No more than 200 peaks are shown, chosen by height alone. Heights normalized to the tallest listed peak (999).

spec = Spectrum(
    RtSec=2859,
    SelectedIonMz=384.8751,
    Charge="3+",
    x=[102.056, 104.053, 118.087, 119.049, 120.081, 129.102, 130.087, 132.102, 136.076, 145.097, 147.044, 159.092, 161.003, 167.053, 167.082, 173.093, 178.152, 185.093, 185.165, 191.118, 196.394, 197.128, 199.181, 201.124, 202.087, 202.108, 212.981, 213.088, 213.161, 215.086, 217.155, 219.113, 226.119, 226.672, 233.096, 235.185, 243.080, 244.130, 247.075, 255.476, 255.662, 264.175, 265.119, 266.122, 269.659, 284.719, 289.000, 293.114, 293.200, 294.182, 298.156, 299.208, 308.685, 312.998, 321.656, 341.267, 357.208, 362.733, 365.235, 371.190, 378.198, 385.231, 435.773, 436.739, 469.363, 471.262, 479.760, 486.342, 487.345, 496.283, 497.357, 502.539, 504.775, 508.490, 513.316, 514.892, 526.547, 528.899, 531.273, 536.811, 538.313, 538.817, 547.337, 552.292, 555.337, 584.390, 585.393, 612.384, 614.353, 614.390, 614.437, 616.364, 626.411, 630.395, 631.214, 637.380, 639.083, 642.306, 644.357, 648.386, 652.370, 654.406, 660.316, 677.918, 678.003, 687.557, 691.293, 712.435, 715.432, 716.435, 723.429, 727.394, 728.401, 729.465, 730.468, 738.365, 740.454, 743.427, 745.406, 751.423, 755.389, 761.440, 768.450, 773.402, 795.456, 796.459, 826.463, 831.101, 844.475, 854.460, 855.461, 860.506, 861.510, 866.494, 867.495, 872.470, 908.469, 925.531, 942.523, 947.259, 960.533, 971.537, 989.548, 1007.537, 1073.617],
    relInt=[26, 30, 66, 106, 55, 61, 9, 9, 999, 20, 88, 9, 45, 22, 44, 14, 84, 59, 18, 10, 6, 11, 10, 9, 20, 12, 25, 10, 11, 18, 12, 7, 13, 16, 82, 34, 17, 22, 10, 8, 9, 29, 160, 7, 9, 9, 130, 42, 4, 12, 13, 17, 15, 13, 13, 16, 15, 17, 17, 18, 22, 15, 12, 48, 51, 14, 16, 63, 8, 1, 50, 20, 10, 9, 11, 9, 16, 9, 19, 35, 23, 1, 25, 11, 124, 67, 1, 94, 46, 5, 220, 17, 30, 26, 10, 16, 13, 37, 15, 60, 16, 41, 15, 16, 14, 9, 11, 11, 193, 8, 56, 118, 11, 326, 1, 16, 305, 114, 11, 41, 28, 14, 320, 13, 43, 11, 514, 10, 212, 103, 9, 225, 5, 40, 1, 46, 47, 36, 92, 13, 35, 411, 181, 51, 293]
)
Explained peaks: y1 at 118.087; y2 at 217.155; y4 at 486.342; y5 at 614.437; y6 at 729.465; y6++ at 365.235; y7 at 860.506; y8 at 989.548; b2 at 293.114; y5-NH3++ at 299.208; y6-NH3 at 712.435; y8-H2O at 971.537; a2 at 265.119; int KRLV at 497.357; int DKRL at 513.316; int MDKR at 531.273; immonium E at 102.056; immonium M at 104.053; immonium Y at 136.076; a2 isotope at 266.122; y4 isotope at 487.345; y6 isotope at 730.468; y7 isotope at 861.510
Call: YEMDKRLVV
Probability correct: 0.99
Mods: none; Molecular formula: C51H85N13O15S; Error: +2.2 ppm; Share of listed intensity explained: 36%; Cleavages seen: 7 of 8; Protein's organism: Homo sapiens; Measured neutral mass: 1151.603 Da; Residues whose order the peaks leave open: R6-L7

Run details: The biological material was derived from Homo sapiens. Recorded for this sample: strain: ECN90 beta-cell line; material: pancreatic beta cells; treatment: interferon-alpha; fraction: even HPLC fractions pool. No protease was used to prepare these peptides. Data were collected on Q Exactive HF.